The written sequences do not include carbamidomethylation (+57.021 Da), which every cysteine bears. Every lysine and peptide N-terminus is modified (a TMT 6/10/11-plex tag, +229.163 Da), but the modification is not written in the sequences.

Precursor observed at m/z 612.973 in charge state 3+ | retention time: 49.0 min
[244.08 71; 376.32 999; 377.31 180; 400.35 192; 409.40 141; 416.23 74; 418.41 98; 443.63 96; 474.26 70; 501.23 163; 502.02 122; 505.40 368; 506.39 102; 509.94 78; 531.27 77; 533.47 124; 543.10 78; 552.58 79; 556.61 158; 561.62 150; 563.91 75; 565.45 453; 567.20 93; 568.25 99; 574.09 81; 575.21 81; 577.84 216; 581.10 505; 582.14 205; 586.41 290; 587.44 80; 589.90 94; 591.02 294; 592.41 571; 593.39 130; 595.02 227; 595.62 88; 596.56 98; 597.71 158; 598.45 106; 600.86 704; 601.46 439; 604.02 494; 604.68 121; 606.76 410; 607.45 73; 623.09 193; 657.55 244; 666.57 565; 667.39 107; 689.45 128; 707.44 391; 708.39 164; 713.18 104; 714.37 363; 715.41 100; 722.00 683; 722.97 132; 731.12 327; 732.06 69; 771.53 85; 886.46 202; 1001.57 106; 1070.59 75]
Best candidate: VEEQGDDQDSEK (90%)
Chemical formula: C69[13C]8H123N17[15N]2O32
Monoisotopic mass: 1835.8791 Da
Explained intensity: 30%
Bonds covered: 6 of 11
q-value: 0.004
From protein: Heterogeneous nuclear ribonucleoprotein U-like protein 2 (Hnrnpul2, Q00PI9)
Peptide ends: one end was not made by the enzyme
Stretches of unproven order: V1-G5
Annotated peaks: y_1 = 376.32, y_1 M+1 = 377.31, y_5(2+) = 418.41, y_2 = 505.40, y_2 M+1 = 506.39, y_7(2+) = 533.47, y_3 = 592.41, y_3 M+1 = 593.39, b_10(2+) = 666.57, y_4-H2O = 689.45, y_4 = 707.44, y_4 M+1 = 708.39, b_11(2+) = 731.12

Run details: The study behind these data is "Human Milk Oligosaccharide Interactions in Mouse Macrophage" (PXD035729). Organism of origin: Mus musculus. Sample conditions: strain: RAW 264.7; material: macrophage cells; extract: streptavidin enrichment of probe-crosslinked proteins. Proteins were digested with trypsin. MS2 fragmentation method: CID. The fragment scans are low resolution (about ±0.5 m/z).